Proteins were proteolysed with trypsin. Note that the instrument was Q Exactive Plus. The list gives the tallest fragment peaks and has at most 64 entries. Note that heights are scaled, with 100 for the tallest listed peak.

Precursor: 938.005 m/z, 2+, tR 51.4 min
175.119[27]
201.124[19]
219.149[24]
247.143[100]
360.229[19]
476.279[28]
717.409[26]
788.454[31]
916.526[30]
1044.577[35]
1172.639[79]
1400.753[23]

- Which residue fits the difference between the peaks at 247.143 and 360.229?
  Taking the difference yields 113.086, in agreement with leucine or isoleucine (L/I), residue mass 113.084.

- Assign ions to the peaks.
    175.119 y1
  476.279 y4
  788.454 y7
  916.526 y8
  1044.577 y9
  1172.639 y10
  1400.753 y12
  247.143 b2
  360.229 b3
  219.149 a2
  201.124 LS internal

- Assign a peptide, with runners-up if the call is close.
  #1 VFLDEVQQQAQLSTIR - 99%

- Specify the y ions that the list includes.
  y1, y4, y7, y8, y9, y10 and y12.

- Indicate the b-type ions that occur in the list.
  b2 and b3.

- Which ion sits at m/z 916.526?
  What appears at m/z 916.526 is y8, namely the last 8 residues (QAQLSTIR), charge 1+.

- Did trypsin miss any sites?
  Missed cleavages: none.